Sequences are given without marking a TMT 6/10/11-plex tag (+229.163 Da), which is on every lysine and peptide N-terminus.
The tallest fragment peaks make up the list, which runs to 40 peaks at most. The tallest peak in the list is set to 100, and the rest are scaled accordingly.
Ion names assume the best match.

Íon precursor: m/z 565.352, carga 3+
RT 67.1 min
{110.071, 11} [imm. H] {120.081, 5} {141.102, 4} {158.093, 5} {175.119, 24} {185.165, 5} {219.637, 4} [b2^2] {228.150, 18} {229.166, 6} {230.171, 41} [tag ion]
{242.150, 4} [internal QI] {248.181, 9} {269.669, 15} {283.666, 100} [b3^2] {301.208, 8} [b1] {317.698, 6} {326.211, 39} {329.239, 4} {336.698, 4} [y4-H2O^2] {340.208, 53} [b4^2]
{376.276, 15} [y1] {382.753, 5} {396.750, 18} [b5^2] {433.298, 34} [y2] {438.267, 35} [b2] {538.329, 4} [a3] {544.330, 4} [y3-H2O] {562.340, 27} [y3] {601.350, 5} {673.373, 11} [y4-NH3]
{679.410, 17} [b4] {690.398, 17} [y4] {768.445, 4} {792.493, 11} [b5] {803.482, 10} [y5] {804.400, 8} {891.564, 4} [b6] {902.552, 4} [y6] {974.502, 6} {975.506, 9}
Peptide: AHQILVLQEGK
Certainty: firm, 99%
Share of listed intensity explained: 72%
Bond coverage: 10 of 10
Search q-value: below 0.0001
Precursor neutral mass: 1693.034 Da
Stretches of unproven order: none

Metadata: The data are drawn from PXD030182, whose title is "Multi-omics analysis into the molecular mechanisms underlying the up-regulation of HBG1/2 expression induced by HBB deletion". Species sampled: Homo sapiens. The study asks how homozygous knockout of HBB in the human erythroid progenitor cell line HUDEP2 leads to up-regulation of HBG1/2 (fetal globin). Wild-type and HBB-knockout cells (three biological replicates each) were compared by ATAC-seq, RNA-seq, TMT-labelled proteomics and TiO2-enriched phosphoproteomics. Sample conditions: strain: HUDEP2; material: cells; mixed conditions: wild type and HBB knockout. The enzyme used for digestion was trypsin. Tandem mass spectra were obtained on LTQ Orbitrap by means of HCD fragmentation.